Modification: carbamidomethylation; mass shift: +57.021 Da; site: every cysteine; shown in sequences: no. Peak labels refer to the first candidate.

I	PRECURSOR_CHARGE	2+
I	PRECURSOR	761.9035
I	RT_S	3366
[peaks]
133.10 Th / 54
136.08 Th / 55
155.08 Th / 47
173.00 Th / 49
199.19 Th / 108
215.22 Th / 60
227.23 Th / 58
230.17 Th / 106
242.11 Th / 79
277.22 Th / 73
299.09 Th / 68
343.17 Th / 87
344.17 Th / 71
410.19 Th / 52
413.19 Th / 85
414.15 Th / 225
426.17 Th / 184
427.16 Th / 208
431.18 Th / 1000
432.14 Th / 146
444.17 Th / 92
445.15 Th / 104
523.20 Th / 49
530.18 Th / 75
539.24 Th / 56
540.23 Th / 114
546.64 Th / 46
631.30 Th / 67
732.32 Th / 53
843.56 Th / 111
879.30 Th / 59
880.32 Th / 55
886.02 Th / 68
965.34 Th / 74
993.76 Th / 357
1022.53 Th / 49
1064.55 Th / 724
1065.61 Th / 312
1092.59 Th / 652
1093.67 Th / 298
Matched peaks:
133.10,y1
173.00,y2-NH3
230.17,a2
277.22,y3
343.17,a3
413.19,y5-H2O
414.15,y5-NH3
431.18,y5
432.14,y5 isotope
530.18,y6
631.30,b5
732.32,b6
879.30,b7
993.76,b8
1022.53,y10-NH3
1092.59,b9
1093.67,b9 isotope
Interpretation: RTLLFTFNVPGSGN - 99%
Mods: none
Chemical formula: C69H107N19O20
Monoisotopic mass: 1521.7940 Da
Precursor mass error: -1.0 ppm
Share of listed intensity explained: 55%
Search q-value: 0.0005
Protein: PAT complex subunit CCDC47 (CCDC47, Q96A33)
Location: 357-370
Observed mass: 1521.792 Da
Termini: one end was not made by the enzyme

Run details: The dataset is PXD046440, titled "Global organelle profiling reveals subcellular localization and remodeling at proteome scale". Organisms in this study: Homo sapiens and Human coronavirus OC43. The study maps the subcellular location of human proteins by immuno-capture of organelles and subcellular structures from HEK293 cells carrying CRISPR-introduced endogenous tags, followed by mass spectrometry. It also profiles how protein localization changes after infection with coronavirus OC43. A centrifugation-based nuclear/organelle/cytosol fractionation complements the immunoprecipitations. The peptides come from proteins digested with trypsin. These are HCD spectra acquired on Orbitrap Fusion Lumos. MS2 resolution: low (0.5 m/z tolerance).